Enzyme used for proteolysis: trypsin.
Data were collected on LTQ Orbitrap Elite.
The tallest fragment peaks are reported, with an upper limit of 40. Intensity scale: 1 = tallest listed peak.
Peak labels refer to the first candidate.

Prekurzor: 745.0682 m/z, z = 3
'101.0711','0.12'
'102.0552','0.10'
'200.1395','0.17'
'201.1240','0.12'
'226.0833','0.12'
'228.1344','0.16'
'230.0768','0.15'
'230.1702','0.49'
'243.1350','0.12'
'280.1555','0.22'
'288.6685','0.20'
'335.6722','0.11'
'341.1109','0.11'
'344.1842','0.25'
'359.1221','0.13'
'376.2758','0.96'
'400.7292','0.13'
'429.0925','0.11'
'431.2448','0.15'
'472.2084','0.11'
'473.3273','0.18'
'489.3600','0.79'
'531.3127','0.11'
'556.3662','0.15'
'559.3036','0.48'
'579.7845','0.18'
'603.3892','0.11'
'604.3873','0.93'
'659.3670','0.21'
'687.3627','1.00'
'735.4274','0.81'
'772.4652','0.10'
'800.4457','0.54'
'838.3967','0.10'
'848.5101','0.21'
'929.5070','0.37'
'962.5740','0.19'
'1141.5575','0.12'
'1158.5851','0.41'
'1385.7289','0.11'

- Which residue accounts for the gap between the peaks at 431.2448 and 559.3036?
  The peaks are 128.0588 apart, matching glutamine (Q) with residue mass 128.0586.

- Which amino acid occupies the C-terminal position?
  The residue is lysine (K).

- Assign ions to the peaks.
  101.0711: immonium Q
102.0552: immonium E
200.1395: int. LN-CO
228.1344: int. LN
230.0768: int. ND
230.1702: intact tag
243.1350: int. LE
341.1109: int. END-H2O
359.1221: int. END
376.2758: y1
431.2448: b2
489.3600: y2
531.3127: a3
559.3036: b3
604.3873: y3
659.3670: a4
687.3627: b4
735.4274: y4
800.4457: b5
848.5101: y5

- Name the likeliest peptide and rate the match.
  [TMT6plex]-SNQQLENDLNLMDIK[TMT6plex] 0.99

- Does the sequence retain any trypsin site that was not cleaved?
  It has none.

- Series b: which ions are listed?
  b2, b3, b4 and b5.